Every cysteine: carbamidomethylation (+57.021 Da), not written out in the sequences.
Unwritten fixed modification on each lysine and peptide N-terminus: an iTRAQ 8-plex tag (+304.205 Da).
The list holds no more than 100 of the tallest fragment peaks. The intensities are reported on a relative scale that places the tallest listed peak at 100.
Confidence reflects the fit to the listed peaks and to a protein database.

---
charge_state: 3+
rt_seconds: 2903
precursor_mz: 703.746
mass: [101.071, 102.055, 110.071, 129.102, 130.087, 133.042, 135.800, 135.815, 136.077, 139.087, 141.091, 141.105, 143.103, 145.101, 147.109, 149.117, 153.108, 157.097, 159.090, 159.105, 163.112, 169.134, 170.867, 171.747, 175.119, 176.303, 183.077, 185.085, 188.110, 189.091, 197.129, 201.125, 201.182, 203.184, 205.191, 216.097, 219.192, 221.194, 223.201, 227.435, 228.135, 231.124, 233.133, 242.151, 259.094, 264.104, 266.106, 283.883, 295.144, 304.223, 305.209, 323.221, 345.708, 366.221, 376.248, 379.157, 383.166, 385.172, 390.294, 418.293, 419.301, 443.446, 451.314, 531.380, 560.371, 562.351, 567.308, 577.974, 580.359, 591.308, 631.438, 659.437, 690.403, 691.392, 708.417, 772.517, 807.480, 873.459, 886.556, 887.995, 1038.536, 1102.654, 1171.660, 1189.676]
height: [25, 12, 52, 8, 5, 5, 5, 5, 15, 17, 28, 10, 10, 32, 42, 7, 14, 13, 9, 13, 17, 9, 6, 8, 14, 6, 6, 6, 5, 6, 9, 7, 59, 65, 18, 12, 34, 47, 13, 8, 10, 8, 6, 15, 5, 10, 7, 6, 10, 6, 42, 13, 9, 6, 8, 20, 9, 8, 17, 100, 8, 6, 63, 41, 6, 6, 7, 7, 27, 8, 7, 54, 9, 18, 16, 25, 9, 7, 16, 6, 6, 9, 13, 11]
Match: IIQINTDSLVQEK, 99%
Modifications: only the fixed ones | Elemental formula: C79[13C]14H161N23[15N]2O29 | Theoretical neutral mass: 2108.2302 Da | Bonds covered: 11 of 12 | Source protein: Dedicator of cytokinesis 11 (DOCK11, A0A452G056) | Protein positions: 270-282 | Stretches of unproven order: T6-D7
Peak labels: 451.314 -> y1+; 580.359 -> y2+; 708.417 -> y3+; 807.480 -> y4+; 418.293 -> b1+; 531.380 -> b2+; 659.437 -> b3+; 772.517 -> b4+; 886.556 -> b5+; 1102.654 -> b7+; 1189.676 -> b8+; 562.351 -> y2-H2O+; 690.403 -> y3-H2O+; 691.392 -> y3-NH3+; 345.708 -> y3-H2O++; 1171.660 -> b8-H2O+; 390.294 -> a1+; 631.438 -> a3+; 101.071 -> immonium Q; 102.055 -> immonium E; 305.209 -> whole tag

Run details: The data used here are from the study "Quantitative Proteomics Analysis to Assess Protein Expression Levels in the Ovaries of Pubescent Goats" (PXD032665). The material is from Capra hircus. The sample: strain: Anhui white goat; material: ovary; itraq mix: prepubertal and pubertal ovaries. The proteins had been digested by trypsin. Measured on Q Exactive HF.